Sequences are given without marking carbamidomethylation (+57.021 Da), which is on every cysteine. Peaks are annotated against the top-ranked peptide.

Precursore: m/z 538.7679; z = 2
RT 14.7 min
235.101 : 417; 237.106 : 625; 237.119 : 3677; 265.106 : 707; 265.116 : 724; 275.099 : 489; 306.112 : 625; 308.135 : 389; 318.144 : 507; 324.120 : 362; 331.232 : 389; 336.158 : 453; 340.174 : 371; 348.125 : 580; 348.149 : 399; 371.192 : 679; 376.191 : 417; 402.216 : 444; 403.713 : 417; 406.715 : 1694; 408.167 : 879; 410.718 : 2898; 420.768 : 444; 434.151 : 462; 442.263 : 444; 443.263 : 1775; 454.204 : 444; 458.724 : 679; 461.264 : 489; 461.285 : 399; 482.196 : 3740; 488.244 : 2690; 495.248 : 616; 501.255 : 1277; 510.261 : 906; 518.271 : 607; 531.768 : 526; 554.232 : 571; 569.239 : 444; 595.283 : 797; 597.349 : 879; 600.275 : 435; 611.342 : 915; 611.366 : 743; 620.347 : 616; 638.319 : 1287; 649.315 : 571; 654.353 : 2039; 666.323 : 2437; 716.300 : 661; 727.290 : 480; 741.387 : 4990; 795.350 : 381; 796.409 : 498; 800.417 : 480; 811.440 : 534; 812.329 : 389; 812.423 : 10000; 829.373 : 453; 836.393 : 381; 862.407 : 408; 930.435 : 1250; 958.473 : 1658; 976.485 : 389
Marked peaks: y3 (331.232); y6 (654.353); y7 (741.387); y7++ (371.192); y8 (812.423); y8++ (406.715); y9++ (488.244); b2 (265.116); b3 (336.158); b9 (930.435); y4-H2O (442.263); y9-NH3 (958.473); b3-H2O (318.144); a2 (237.119)
Peptide call: TYASGHQ(+0.98)ALK (high, 95%)
PTMs: deamidation on Q7
Monoisotopic mass: 1075.5298 Da
Matched intensity: 46%
Backbone bonds with an ion: 6 of 9
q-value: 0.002
Protein match: ABC transporter ATP-binding protein (CCNA_03483, A0A0H3CCD9)
Residues: 19-28
Organism: Caulobacter vibrioides
Measured neutral mass: 1075.521 Da

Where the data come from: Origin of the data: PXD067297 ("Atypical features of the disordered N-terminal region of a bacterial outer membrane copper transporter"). Organism of origin: Caulobacter vibrioides NA1000. Conditions of this sample: strain: NA1000; medium: PYE. Digestion: trypsin. The peptides were measured on timsTOF Pro.